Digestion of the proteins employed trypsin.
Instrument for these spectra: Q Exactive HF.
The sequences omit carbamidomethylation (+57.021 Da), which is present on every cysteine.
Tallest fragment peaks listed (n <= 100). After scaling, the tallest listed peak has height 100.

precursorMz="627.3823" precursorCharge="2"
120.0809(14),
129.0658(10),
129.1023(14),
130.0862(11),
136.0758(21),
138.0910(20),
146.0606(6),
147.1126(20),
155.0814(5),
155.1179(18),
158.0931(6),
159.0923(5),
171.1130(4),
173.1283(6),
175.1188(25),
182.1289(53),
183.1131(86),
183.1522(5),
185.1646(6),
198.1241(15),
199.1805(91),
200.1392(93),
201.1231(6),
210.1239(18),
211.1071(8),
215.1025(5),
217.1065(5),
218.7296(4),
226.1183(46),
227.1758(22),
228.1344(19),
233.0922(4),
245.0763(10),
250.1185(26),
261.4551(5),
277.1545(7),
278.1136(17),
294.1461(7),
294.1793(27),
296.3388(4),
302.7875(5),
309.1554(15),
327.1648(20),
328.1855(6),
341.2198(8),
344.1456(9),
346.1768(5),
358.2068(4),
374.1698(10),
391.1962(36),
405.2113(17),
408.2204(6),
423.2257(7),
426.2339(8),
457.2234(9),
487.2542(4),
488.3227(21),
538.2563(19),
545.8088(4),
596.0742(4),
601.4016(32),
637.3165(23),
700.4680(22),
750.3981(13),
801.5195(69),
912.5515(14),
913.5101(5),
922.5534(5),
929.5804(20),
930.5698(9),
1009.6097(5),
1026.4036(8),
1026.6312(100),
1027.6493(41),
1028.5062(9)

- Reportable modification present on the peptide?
  No.

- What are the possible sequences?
  QVPQTVLSLLR 0.99

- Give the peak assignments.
  y9 (1026.6312); a2 (200.1392); y7 (801.5195); y5 (601.4016); y1 (175.1188); y6 (700.4680); y4 (488.3227); y8 (929.5804); internal PQT (327.1648); b2 (228.1344); b2-H2O (210.1239); internal PQT-H2O (309.1554); y8-NH3 (912.5515); internal VPQT (426.2339); b2-NH3 (211.1071); y1-NH3 (158.0931); y9-NH3 (1009.6097)